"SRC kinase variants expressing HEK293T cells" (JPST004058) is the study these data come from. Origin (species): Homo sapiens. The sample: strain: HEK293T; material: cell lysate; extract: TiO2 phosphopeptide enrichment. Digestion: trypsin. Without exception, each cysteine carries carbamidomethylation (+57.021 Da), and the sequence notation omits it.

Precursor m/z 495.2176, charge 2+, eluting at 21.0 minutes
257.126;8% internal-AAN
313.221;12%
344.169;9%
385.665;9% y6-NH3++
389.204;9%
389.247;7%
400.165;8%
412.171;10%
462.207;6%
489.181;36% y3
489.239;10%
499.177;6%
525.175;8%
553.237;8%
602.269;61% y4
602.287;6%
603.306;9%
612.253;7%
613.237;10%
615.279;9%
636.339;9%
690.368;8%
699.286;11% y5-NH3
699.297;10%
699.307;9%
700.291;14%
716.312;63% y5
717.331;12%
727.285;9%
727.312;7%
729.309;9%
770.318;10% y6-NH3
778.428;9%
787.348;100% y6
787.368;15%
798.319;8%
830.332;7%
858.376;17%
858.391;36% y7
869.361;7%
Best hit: MAANLY[+79.9663]AR
Confidence in the match: confident, 99%
Elemental formula: C39H65N12O14PS
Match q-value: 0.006
Termini: one end was not made by the enzyme